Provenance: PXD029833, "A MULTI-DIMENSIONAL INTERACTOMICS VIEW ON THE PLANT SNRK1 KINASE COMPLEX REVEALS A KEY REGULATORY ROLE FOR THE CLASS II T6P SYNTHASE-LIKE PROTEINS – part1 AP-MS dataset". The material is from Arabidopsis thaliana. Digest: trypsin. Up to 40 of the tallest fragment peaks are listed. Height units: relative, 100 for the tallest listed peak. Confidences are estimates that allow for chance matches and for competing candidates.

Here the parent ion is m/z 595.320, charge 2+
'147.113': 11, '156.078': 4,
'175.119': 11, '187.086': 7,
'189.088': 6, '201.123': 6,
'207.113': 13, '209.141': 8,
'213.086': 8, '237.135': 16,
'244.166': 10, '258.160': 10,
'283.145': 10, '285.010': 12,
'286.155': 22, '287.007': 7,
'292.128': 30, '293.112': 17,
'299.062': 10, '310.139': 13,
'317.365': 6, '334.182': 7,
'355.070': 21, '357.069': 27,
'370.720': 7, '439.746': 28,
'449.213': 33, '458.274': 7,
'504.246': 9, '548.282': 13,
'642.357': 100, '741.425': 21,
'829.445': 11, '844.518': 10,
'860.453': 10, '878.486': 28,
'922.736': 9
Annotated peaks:
y6: 642.357
b4: 449.213
y8: 878.486
y8 2+: 439.746
y7: 741.425
internal VH: 237.135
b5: 548.282
y1: 175.119
internal VH-CO: 209.141
b2: 213.086
y4: 458.274
Leading candidate: DPVHVPSPVSR
Match confidence: 99%
Competing matches: none
Modifications: none
Explained intensity: 47%
Bonds covered: 6 of 10
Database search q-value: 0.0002
Observed mass: 1188.625 Da
Order not fixed by the main ion series: D1-P2, P6-S7, P8-S10